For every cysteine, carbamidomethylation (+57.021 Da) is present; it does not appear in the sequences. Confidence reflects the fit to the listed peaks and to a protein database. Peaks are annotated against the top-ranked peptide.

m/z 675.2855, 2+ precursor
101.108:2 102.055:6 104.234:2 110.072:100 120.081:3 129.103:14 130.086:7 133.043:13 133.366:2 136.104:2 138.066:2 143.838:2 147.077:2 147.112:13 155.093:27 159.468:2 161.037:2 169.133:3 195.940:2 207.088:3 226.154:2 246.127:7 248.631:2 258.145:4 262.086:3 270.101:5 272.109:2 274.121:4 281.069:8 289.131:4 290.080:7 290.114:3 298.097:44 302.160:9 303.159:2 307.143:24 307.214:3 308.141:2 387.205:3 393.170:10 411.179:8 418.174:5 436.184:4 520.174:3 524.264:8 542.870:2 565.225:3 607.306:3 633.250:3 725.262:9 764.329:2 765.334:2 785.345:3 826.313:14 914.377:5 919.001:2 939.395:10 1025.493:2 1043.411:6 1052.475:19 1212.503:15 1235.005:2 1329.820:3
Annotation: y1 = 147.112 | y2 = 307.143 | y3 = 436.184 | y4 = 565.225 | y5 = 725.262 | y6 = 826.313 | y7 = 939.395 | y8 = 1052.475 | y9 = 1212.503 | b2 = 298.097 | b3 = 411.179 | b4 = 524.264 | b6 = 785.345 | b6²⁺ = 393.170 | b7 = 914.377 | b8 = 1043.411 | y1-H2O = 129.103 | y1-NH3 = 130.086 | y2-H2O = 289.131 | y2-NH3 = 290.114 | y3-H2O = 418.174 | b5-H2O = 607.306 | a2 = 270.101 | internal CL-CO = 246.127 | internal TC = 262.086 | internal CL = 274.121 | internal CE = 290.080 | internal CLL = 387.205 | internal TCEE = 520.174 | imm(K) = 101.108 | imm(E) = 102.055 | imm(H) = 110.072 | imm(C(cam)) = 133.043
Top candidate: HCLLTCEECK
P(correct): 0.99
Formula: C53H88N16O19S3; Calculated mass: 1348.5574 Da; Error: -0.7 ppm; Intensity explained: 78%; Bonds covered: 9 of 9; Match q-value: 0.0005; Neutral mass: 1348.556 Da

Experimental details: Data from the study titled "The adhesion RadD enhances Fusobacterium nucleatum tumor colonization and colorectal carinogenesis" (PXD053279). Organism of origin: Homo sapiens. Recorded for this sample: strain: HCT116 (prey membrane proteins); material: streptavidin pull-down eluate; genotype: wild type F. nucleatum bait; treatment: bait: biotinylated F. nucleatum membrane proteins. enzyme=trypsin. Instrument and fragmentation method: Q Exactive HF, HCD.